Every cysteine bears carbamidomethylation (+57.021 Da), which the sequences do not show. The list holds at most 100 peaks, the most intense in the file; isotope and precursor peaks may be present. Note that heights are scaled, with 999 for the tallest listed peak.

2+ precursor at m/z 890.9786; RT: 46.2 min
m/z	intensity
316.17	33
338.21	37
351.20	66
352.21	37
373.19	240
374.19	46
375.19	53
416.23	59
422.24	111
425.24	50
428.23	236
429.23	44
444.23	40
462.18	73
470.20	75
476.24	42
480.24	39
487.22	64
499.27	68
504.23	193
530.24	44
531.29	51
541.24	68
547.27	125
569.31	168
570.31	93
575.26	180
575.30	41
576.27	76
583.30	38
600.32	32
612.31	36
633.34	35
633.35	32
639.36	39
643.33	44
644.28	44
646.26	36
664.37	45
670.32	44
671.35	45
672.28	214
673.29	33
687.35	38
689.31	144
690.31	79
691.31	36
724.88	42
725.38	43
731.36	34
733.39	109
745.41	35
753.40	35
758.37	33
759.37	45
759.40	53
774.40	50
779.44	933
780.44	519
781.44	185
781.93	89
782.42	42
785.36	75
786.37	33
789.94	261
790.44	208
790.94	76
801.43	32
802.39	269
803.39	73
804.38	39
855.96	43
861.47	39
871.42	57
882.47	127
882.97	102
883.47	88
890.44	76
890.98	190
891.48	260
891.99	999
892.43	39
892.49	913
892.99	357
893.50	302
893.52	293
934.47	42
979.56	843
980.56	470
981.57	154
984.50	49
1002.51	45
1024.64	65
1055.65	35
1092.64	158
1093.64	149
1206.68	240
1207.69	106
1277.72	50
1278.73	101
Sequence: AMLGMANLSLPIFAGFK - 85%; else AMIGMANLSLPIFAGFK - 15%
The sequence fits with Ile and with Leu.
Mods: none
Calculated mass: 1779.9416 Da
Precursor mass error: +0.6 ppm
Explained intensity: 60%
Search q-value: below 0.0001
Measured neutral mass: 1779.943 Da
Peak identities for the leading candidate: 351.20 (y3), 422.24 (y4), 569.31 (y5), 779.44 (y7), 979.56 (y9), 1092.64 (y10), 1206.68 (y11), 1277.72 (y12), 639.36 (y12²⁺), 733.39 (y14²⁺), 789.94 (y15²⁺), 316.17 (b3), 373.19 (b4), 504.23 (b5), 575.26 (b6), 689.31 (b7), 802.39 (b8), 1002.51 (b10), 724.88 (y14-NH3²⁺), 672.28 (b7-NH3), 785.36 (b8-NH3), 871.42 (b9-H2O), 984.50 (b10-H2O), 547.27 (a6), 774.40 (a8), 882.47 (precursor-NH3²⁺), 890.98 (precursor²⁺), 633.34 (PIFAGF internal), 374.19 (b4 isotope), 570.31 (y5 isotope), 576.27 (b6 isotope), 673.29 (b7-NH3 isotope), 690.31 (b7 isotope), 725.38 (y14-NH3²⁺ isotope), 780.44 (y7 isotope), 781.44 (y7 2nd isotope), 786.37 (b8-NH3 isotope), 790.44 (y15²⁺ isotope), 790.94 (y15²⁺ 2nd isotope), 803.39 (b8 isotope), 882.97 (precursor-NH3²⁺ isotope), 883.47 (precursor-NH3²⁺ 2nd isotope), 891.48 (precursor²⁺ isotope), 980.56 (y9 isotope), 981.57 (y9 2nd isotope), 1093.64 (y10 isotope), 1207.69 (y11 isotope)

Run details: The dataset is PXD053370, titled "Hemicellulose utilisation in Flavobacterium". The sample analysed here came from Flavobacterium sp. F52. The sample: strain: DSM2064 (UW101); material: whole cells; medium: minimal A medium with glucose. The proteins were cleaved with trypsin. MS instrument: Orbitrap Fusion.